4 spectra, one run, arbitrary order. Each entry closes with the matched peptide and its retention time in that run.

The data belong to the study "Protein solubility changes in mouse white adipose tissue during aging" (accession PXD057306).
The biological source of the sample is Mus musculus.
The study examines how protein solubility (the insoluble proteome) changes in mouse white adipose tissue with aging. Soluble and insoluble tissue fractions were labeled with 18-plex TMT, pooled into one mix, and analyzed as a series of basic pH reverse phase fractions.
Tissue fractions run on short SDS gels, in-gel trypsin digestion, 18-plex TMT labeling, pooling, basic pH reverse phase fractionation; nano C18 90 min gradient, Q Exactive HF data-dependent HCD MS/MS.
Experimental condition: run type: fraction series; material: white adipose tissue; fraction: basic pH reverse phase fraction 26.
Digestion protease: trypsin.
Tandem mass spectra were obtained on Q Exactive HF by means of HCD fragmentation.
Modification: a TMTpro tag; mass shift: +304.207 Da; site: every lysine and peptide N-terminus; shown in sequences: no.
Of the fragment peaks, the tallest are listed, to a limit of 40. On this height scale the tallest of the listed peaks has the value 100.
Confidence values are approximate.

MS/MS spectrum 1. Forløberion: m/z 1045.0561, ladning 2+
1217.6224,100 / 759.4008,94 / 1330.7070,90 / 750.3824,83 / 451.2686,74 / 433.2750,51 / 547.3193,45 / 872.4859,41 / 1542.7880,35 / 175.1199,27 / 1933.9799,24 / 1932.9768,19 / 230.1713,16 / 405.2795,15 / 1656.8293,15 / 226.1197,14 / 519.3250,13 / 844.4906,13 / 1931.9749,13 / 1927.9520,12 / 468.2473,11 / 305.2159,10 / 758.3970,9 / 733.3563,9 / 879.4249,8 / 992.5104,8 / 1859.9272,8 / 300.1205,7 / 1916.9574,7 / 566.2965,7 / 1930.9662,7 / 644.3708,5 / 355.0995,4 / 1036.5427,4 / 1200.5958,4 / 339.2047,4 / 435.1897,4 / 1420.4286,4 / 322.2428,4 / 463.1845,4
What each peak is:
175.1199 y1
451.2686 y3
566.2965 y4
750.3824 y6
879.4249 y7
992.5104 y8
1217.6224 y10
1330.7070 y11
1542.7880 y13
1656.8293 y14
433.2750 b1
547.3193 b2
644.3708 b3
759.4008 b4
872.4859 b5
733.3563 y6-NH3
1200.5958 y10-NH3
405.2795 a1
519.3250 a2
844.4906 a5
1036.5427 precursor-NH3++
226.1197 PQ internal
300.1205 PSD internal
339.2047 IPQ internal
463.1845 PSDY internal
468.2473 PQLE internal
305.2159 cleaved tag
Leading candidate: QNPDIPQLEPSDYLR (99%)
RT: 54.1 min

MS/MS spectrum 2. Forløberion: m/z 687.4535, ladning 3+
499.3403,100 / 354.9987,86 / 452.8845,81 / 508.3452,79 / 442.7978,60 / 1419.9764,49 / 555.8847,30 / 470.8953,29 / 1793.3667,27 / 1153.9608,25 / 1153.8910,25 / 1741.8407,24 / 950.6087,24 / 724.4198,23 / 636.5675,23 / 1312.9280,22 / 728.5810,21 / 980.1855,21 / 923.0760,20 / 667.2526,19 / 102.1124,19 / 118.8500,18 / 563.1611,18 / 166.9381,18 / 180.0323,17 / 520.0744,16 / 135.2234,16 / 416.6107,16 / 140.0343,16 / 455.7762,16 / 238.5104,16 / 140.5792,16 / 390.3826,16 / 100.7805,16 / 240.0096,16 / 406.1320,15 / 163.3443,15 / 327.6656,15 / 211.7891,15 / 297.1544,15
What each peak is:
508.3452 y2
724.4198 y4
442.7978 b2++
499.3403 b3++
555.8847 b4++
1419.9764 b7-H2O
Leading candidate: KFLILLTDGK (98%)
RT: 63.9 min

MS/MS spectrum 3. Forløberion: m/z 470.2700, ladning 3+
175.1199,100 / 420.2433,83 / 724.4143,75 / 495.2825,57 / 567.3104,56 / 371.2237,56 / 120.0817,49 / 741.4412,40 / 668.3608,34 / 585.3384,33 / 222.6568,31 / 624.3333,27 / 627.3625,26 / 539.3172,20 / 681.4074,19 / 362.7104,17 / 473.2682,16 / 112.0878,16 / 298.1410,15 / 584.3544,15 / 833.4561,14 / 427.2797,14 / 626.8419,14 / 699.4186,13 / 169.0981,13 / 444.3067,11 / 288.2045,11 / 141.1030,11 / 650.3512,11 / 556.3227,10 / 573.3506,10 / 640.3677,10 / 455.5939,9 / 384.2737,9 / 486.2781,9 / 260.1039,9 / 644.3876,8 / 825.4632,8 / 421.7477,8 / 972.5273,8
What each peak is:
175.1199 y1
444.3067 y3
222.6568 y3++
573.3506 y4
644.3876 y5
741.4412 y6
371.2237 y6++
421.7477 y7++
495.2825 y8++
420.2433 b1
567.3104 b2
668.3608 b3
427.2797 y3-NH3
556.3227 y4-NH3
627.3625 y5-NH3
724.4143 y6-NH3
362.7104 y6-NH3++
825.4632 y7-NH3
972.5273 y8-NH3
486.2781 y8-H2O++
650.3512 b3-H2O
539.3172 a2
640.3677 a3
141.1030 PA-CO internal
169.0981 PA internal
298.1410 PAE internal
112.0878 imm. R-NH3
120.0817 imm. F
Leading candidate: DFTPAELRR (99%)
RT: 18.0 min

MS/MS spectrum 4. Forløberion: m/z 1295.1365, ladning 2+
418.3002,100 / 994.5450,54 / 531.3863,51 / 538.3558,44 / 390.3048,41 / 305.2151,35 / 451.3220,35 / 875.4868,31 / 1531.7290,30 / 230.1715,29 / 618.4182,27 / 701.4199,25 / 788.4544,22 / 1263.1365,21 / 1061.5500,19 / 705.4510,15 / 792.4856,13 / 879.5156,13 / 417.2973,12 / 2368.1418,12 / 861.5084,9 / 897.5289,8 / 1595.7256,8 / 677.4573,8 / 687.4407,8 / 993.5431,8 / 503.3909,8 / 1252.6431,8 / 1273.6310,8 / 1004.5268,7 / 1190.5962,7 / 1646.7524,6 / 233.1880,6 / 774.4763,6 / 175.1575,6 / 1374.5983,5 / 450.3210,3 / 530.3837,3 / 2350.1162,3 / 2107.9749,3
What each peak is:
451.3220 y1
538.3558 y2
701.4199 y3
788.4544 y4
875.4868 y5
1004.5268 y6
1061.5500 y7
1190.5962 y8
1595.7256 y12
418.3002 b1
531.3863 b2
618.4182 b3
705.4510 b4
792.4856 b5
879.5156 b6
994.5450 b7
1252.6431 b10
1273.6310 y9-CH4SO
1531.7290 y12-CH4SO
1646.7524 y13-CH4SO
2107.9749 y18-CH4SO
687.4407 b4-H2O
774.4763 b5-H2O
861.5084 b6-H2O
390.3048 a1
503.3909 a2
677.4573 a4
1263.1365 precursor-CH4SO++
305.2151 cleaved tag
Leading candidate: IISSSSDGSNM(ox)EGESSYSK (99%)
RT: 36.6 min